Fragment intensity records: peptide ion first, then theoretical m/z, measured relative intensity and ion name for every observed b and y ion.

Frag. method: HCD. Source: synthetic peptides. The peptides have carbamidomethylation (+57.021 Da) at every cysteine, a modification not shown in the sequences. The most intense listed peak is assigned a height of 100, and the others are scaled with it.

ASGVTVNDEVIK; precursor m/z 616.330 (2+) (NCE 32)
* 147.113:16% y1
* 159.076:22% b2
* 216.098:35% b3
* 260.197:18% y2
* 315.166:20% b4
* 359.265:12% y3
* 408.727:1% y7 2+
* 416.214:7% b5
* 459.251:4% y8 2+
* 488.308:13% y4
* 508.785:1% y9 2+
* 515.282:1% b6
* 580.812:1% y11 2+
* 603.335:9% y5
* 629.325:1% b7
* 717.378:47% y6
* 816.446:34% y7
* 917.494:100% y8
* 972.463:1% b10
* 1016.562:5% y9
* 1073.584:14% y10
* 1160.616:2% y11

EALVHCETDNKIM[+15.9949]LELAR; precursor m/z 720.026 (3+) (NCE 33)
* 175.119:96% y1
* 201.087:87% b2
* 314.171:93% b3
* 488.283:28% y4
* 495.294:20% y8 2+
* 552.316:44% y9 2+
* 601.367:84% y5
* 748.402:100% y6
* 804.890:54% y13 2+
* 861.486:69% y7
* 873.419:90% y14 2+
* 1055.446:25% b9

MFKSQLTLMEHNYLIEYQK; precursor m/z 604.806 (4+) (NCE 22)
* 147.113:1% y1
* 279.116:1% b2
* 311.655:1% b5 2+
* 340.684:1% y5 2+
* 368.197:1% b6 2+
* 418.720:3% b7 2+
* 438.235:2% y3
* 487.572:1% b12 3+
* 561.280:1% y13 3+
* 567.277:6% y4
* 598.975:5% y14 3+
* 605.304:100% b10 2+
* 622.302:2% b5
* 668.830:1% y10 2+
* 680.361:5% y5
* 713.370:5% y17 3+
* 730.855:2% b12 2+
* 734.350:9% y11 2+
* 762.393:16% y18 3+
* 790.893:11% y12 2+
* 812.387:4% b13 2+
* 836.433:1% b7
* 841.416:8% y13 2+
* 868.929:3% b14 2+
* 897.958:1% y14 2+
* 1005.504:1% y16 2+

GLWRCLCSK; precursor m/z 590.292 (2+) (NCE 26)
* 147.113:43% y1
* 171.113:4% b2
* 234.145:81% y2
* 393.708:5% b6 2+
* 394.175:45% y3
* 473.723:6% b7 2+
* 505.239:48% y7 2+
* 507.260:6% y4
* 513.293:16% b4
* 517.239:4% b8 2+
* 561.781:5% y8 2+
* 667.290:20% y5
* 673.324:7% b5
* 786.408:65% b6
* 823.391:21% y6
* 946.439:100% b7
* 1009.471:26% y7
* 1033.471:58% b8

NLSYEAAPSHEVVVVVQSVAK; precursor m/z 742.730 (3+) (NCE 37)
* 147.113:27% y1
* 159.113:4% y3 2+
* 218.150:42% y2
* 228.134:100% b2
* 315.166:26% b3
* 317.218:16% y3
* 404.250:30% y4
* 532.309:17% y5
* 631.377:30% y6
* 647.380:13% y12 2+
* 730.446:25% y7
* 739.422:21% y14 2+
* 774.941:8% y15 2+
* 810.459:6% y16 2+
* 829.514:28% y8
* 874.981:5% y17 2+
* 928.583:28% y9
* 956.512:6% y18 2+
* 1000.028:5% y19 2+
* 1156.694:15% y11
* 1293.753:4% y12
* 1477.837:13% y14

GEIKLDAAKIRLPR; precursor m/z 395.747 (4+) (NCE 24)
* 175.119:1% y1
* 187.071:17% b2
* 193.132:1% y3 2+
* 214.629:1% b4 2+
* 261.517:1% y6 3+
* 271.182:1% y4 2+
* 272.172:1% y2
* 285.196:3% y7 3+
* 300.155:1% b3
* 308.875:29% y8 3+
* 327.724:4% y5 2+
* 328.684:1% b6 2+
* 347.217:2% y9 3+
* 364.203:1% b7 2+
* 384.912:5% y10 3+
* 385.256:5% y3
* 391.772:11% y6 2+
* 399.243:1% b11 3+
* 427.290:15% y7 2+
* 427.610:38% y11 3+
* 462.809:14% y8 2+
* 465.305:100% y12 3+
* 508.319:3% y13 3+
* 520.322:14% y9 2+
* 541.334:1% b5
* 576.864:37% y10 2+
* 640.912:5% y11 2+
* 656.361:5% b6
* 727.398:1% b7
* 798.436:1% b8

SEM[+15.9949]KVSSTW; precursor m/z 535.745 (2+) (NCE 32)
* 205.097:100% y1
* 217.082:31% b2
* 306.145:35% y2
* 364.117:14% b3
* 393.177:2% y3
* 480.209:4% y4
* 492.212:10% b4
* 591.281:23% b5
* 678.313:17% b6
* 707.372:13% y6
* 765.345:8% b7
* 854.408:23% y7
* 866.392:14% b8

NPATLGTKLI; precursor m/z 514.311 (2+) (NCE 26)
* 132.102:33% y1
* 212.103:69% b2
* 245.186:39% y2
* 283.140:40% b3
* 322.721:2% y6 2+
* 373.281:12% y3
* 384.188:34% b4
* 392.222:19% b8 2+
* 408.763:2% y8 2+
* 448.764:35% b9 2+
* 457.289:90% y9 2+
* 474.329:10% y4
* 531.350:100% y5
* 554.293:6% b6
* 644.434:57% y6
* 655.341:15% b7
* 745.482:91% y7
* 783.436:35% b8
* 816.519:40% y8
* 896.520:32% b9
* 913.572:5% y9

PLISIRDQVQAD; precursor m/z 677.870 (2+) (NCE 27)
* 134.045:10% y1
* 205.082:16% y2
* 211.144:81% b2
* 324.228:22% b3
* 333.140:21% y3
* 398.240:1% b7 2+
* 411.260:9% b4
* 432.209:3% y4
* 462.269:15% b8 2+
* 511.803:22% b9 2+
* 524.344:1% b5
* 560.267:1% y5
* 572.801:2% y10 2+
* 575.833:100% b10 2+
* 611.351:40% b11 2+
* 675.294:1% y6
* 680.445:6% b6
* 795.472:6% b7
* 831.396:14% y7
* 923.531:17% b8
* 944.480:9% y8
* 1022.599:55% b9
* 1031.512:48% y9
* 1144.596:55% y10
* 1150.658:13% b10
* 1257.680:10% y11

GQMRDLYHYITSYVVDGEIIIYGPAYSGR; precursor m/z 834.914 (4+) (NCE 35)
* 175.119:19% y1
* 232.140:3% y2
* 319.172:6% y3
* 325.666:8% y6 2+
* 354.177:8% y7 2+
* 473.229:3% b4
* 482.236:9% y4
* 501.235:18% b8 2+
* 553.273:7% y5
* 582.766:29% b9 2+
* 588.256:4% b5
* 639.308:21% b10 2+
* 650.326:50% y6
* 689.832:13% b11 2+
* 707.347:100% y7
* 733.348:22% b12 2+
* 814.880:18% b13 2+
* 864.403:51% b7
* 864.414:51% b14 2+
* 870.410:78% y8
* 913.948:13% b15 2+
* 936.481:3% y17 2+
* 952.474:4% b25 3+
* 971.462:17% b16 2+
* 983.495:36% y9
* 999.973:14% b17 2+
* 1001.462:17% b8
* 1064.494:28% b18 2+
* 1096.579:14% y10
* 1121.036:5% b19 2+
* 1164.526:8% b9
* 1209.663:3% y11
* 1277.609:9% b10
* 1581.766:2% b28 2+
* 1628.753:4% b13